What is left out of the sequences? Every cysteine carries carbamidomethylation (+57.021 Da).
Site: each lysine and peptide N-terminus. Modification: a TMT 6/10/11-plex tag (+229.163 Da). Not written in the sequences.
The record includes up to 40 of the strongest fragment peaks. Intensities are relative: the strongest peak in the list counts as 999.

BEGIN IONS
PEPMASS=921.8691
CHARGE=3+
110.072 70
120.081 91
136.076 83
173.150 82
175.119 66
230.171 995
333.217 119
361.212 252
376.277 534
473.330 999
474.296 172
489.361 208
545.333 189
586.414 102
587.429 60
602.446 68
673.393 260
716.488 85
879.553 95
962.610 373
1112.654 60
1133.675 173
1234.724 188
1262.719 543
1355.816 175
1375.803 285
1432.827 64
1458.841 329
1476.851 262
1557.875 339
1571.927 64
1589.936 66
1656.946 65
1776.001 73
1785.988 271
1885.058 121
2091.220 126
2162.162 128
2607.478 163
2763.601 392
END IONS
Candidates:
- MLAQPLKDSDVEVYNIIK, probability 99%
Modified residues: only the fixed ones | Molecular formula: C117[13C]12H214N25[15N]3O35S | Theoretical neutral mass: 2762.5861 Da | Error: -0.2 ppm | Matched intensity: 53% | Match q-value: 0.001 | Organism: Homo sapiens
Identified fragments:
376.277,y1+
489.361,y2+
602.446,y3+
716.488,y4+
879.553,y5+
2091.220,y14+
361.212,b1+
474.296,b2+
545.333,b3+
673.393,b4+
1355.816,b8+
1557.875,b10+
1656.946,b11+
1785.988,b12+
1885.058,b13+
2162.162,b15+
333.217,a1+
2763.601,p+
136.076,Imm-Y
230.171,intact tag

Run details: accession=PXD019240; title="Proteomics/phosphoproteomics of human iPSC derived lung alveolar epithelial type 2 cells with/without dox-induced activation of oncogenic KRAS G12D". Taxon: Homo sapiens. Recorded for this sample: strain: iPSC line with NKX2-1 GFP and SFTPC tdTomato reporters; material: iPSC-derived alveolar epithelial type 2 cells; genotype: doxycycline-inducible KRAS G12D in AAVS1; extract: whole proteome; tmt mix: doxycycline vs vehicle. Protease for the digest: trypsin. Spectra were acquired on Q Exactive HF-X. Charge deconvolution was applied to those fragments whose charge was readable.